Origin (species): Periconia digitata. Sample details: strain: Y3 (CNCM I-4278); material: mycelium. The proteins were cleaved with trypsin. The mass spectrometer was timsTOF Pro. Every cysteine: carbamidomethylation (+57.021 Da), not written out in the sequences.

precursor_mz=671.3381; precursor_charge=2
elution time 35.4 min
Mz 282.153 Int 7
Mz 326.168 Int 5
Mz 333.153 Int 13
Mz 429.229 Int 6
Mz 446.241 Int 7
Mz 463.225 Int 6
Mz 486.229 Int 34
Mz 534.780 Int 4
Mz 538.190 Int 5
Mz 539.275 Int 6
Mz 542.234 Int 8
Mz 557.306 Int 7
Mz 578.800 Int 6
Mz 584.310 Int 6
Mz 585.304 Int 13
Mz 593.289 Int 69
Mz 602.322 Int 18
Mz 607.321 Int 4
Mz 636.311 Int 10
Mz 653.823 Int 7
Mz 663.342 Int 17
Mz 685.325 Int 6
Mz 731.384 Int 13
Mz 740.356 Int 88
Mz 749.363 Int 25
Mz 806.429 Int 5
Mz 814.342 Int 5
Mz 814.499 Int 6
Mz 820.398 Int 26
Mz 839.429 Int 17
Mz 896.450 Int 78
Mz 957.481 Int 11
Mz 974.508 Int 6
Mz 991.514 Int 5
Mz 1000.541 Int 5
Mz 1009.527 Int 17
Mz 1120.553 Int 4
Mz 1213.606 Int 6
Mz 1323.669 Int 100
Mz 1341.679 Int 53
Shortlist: {"QGFLGVFPEYGK": "99%"}
Modified residues: none
Chemical formula: C65H92N14O17
Calculated monoisotopic mass: 1340.6765 Da
Error: -11.1 ppm
Protein: Carboxypeptidase (PDIGIT_LOCUS3451, A0A9W4XJ54)
Protein positions: 205-216
Taxon: Periconia digitata
Observed mass: 1340.662 Da
Order taken from the database: P8-K12
Marked peaks: [(740.356, "y(6)"), (896.450, "y(8)"), (593.289, "y(5)"), (1341.679, "precursor"), (486.229, "b(5)-NH3"), (602.322, "b(6)"), (839.429, "y(7)"), (1009.527, "y(9)"), (585.304, "b(6)-NH3"), (333.153, "b(3)"), (731.384, "b(7)-H2O"), (957.481, "b(9)-H2O"), (446.241, "b(4)"), (1213.606, "y(11)"), (584.310, "b(6)-H2O"), (578.800, "y(10)++"), (991.514, "y(9)-H2O"), (607.321, "y(11)++"), (1120.553, "b(10)-H2O")]